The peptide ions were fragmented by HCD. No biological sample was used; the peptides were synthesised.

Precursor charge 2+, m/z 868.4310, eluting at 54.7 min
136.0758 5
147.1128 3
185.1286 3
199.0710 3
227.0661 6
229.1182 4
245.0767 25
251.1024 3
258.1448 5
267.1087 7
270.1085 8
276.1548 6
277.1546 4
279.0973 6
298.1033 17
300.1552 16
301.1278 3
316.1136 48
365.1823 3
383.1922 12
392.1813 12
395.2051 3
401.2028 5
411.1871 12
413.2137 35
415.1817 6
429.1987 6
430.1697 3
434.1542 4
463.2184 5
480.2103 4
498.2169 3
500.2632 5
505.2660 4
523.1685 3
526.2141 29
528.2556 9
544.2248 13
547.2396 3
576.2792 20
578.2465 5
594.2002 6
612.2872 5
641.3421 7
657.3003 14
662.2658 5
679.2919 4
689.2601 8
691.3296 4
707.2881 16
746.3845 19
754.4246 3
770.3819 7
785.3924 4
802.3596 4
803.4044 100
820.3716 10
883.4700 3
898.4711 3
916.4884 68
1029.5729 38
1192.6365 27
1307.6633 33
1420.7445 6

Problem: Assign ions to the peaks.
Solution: 147.1128 y1, 276.1548 y2, 413.2137 y3, 576.2792 y4, 746.3845 y6, 803.4044 y7, 916.4884 y8, 1029.5729 y9, 1192.6365 y10, 1307.6633 y11, 1420.7445 y12, 245.0767 b2, 316.1136 b3, 429.1987 b4, 544.2248 b5, 707.2881 b6, 820.3716 b7, 258.1448 y2-18, 395.2051 y3-18, 785.3924 y7-18, 898.4711 y8-18, 227.0661 b2-18, 298.1033 b3-18, 411.1871 b4-18, 526.2141 b5-18, 802.3596 b7-18, 401.2028 a4, 679.2919 a6, 185.1286 internal-AL, 229.1182 internal-LD, 251.1024 internal-DY-28, 267.1087 internal-HE, 277.1546 internal-YL, 279.0973 internal-DY, 300.1552 internal-DAL, 301.1278 internal-YH, 392.1813 internal-LDY, 415.1817 internal-DALD, 430.1697 internal-YHE, 463.2184 internal-ALDY, 505.2660 internal-LDYL, 136.0758 Imm-Y

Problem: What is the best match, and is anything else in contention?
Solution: EDALDYLIGGLYHEK, probability 0.99

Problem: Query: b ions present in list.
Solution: b2, b3, b4, b5, b6 and b7.